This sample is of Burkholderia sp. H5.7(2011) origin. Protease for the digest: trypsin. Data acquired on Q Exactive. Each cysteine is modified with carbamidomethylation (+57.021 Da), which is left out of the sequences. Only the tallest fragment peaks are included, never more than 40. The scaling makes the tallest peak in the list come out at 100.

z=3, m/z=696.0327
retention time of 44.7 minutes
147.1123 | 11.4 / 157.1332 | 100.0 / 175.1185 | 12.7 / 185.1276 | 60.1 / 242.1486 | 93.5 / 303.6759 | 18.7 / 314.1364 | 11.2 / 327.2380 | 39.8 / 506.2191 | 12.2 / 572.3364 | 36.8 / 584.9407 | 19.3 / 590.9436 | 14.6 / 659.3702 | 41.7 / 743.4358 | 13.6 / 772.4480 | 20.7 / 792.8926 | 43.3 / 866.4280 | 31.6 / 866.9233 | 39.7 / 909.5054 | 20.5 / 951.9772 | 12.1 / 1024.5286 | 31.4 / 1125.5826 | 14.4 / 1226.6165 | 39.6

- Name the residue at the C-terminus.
  Residue: lysine (K).

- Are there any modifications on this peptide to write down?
  None.

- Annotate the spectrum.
  m/z 147.1123: y1
m/z 157.1332: a2
m/z 185.1276: b2
m/z 242.1486: b3
m/z 572.3364: y6
m/z 659.3702: y7
m/z 772.4480: y8
m/z 792.8926: y16(2+)
m/z 866.4280: y17(2+)
m/z 866.9233: y17(2+) isotope
m/z 909.5054: y9
m/z 1024.5286: y10
m/z 1125.5826: y11
m/z 1226.6165: y12

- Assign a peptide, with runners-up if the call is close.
    ALGIFGDSVTTDHISPAGSIK (high)

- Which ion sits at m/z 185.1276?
  The peak at m/z 185.1276 is the ion b2, which here means the first 2 residues (AL), charge 1+.